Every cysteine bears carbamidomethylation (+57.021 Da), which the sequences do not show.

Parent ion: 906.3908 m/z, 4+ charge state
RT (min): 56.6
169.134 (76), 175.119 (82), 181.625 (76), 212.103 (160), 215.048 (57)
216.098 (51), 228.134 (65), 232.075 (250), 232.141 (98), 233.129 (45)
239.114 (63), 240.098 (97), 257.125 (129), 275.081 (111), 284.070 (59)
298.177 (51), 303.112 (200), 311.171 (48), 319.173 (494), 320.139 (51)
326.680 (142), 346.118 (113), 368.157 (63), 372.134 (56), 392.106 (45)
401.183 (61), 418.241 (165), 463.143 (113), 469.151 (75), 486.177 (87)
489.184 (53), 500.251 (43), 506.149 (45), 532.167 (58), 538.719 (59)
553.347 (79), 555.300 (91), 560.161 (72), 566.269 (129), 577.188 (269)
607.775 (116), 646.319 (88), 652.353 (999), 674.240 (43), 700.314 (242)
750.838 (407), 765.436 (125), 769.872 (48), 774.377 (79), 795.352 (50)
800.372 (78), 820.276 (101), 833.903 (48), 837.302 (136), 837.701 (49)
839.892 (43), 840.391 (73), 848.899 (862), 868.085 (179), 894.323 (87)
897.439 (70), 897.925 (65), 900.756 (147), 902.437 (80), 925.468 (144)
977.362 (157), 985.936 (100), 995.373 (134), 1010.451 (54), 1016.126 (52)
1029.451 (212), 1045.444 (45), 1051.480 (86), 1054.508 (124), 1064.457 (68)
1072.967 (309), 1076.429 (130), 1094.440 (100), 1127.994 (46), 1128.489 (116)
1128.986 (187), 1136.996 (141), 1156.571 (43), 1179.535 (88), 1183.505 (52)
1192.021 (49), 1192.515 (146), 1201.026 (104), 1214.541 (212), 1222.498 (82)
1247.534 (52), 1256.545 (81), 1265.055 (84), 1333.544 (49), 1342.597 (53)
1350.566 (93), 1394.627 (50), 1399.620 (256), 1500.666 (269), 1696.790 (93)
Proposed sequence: ACACNPYGTVQQQSSCNPVTGQCECLPHVSGR (99%)
Modified residues: only the fixed ones
Chemical formula: C144H228N48O52S5
Monoisotopic mass: 3621.5276 Da
Error: +1.8 ppm
Bonds covered: 29 of 31
Precursor neutral mass: 3621.534 Da
Order taken from the database: A1-C2, C16-N17
What each peak is: 652.353 = y6+ | 848.899 = y15++ | 319.173 = y3+ | 750.838 = y13++ | 1072.967 = y19++ | 577.188 = b5+ | 1500.666 = y13+ | 1399.620 = y12+ | 232.075 = b2+ | 700.314 = y12++ | 1029.451 = y18++ | 1214.541 = y10+ | 303.112 = b3+ | 1128.986 = y20-NH3++ M+1 | 418.241 = y4+ | 212.103 = NP internal | 977.362 = b9-H2O+ | 1192.515 = y21-NH3++ | 925.468 = y8+ | 326.680 = y6++ | 1136.996 = y20++ | 837.302 = b7+ | 995.373 = b9+ | 1076.429 = b10-H2O+ | 566.269 = y15+++ | 257.125 = QQ internal | 765.436 = y7+ | 1054.508 = y9+ | 607.775 = y10++ | 1128.489 = y20-NH3++ | 346.118 = ACN internal | 463.143 = b4+ | 275.081 = CN internal | 1201.026 = y21++ | 820.276 = b7-NH3+ | 985.936 = y17++ | 1094.440 = b10+ | 232.141 = y2+ | 1696.790 = y15+ | 1350.566 = b12+ | 555.300 = y5+ | 646.319 = PYGTVQ internal | 894.323 = b8+ | 1265.055 = y22++ | 1222.498 = b11+ | 175.119 = y1+ | 1256.545 = y22-NH3++ | 800.372 = y14++ | 840.391 = y15-NH3++ | 560.161 = b5-NH3+ | 1064.457 = y19-NH3++ | 228.134 = VQ internal | 372.134 = CNP internal | 1342.597 = y11+ | 1016.126 = y27+++ | 216.098 = QS internal | 298.177 = PVT internal | 1192.021 = y21-H2O++ | 311.171 = NPV internal | 1127.994 = y20-H2O++ | 392.106 = CAC internal | 506.149 = CACN internal | 839.892 = y15-H2O++ | 674.240 = b6+

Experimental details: This one is from Cricetulus griseus. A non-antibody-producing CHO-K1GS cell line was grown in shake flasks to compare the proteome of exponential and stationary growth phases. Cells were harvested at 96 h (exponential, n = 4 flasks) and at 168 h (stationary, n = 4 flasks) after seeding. Conditions of this sample: strain: CHO-K1GS (non-antibody producing); material: cell pellet; medium: CD FortiCHO with 4 mM L-glutamine; treatment: cycloheximide before harvest; dose: 100 µg/ml for 5 min; time: 96 h (exponential phase). The enzyme used for digestion was trypsin. Fragment spectra were generated by HCD and measured on Orbitrap Eclipse.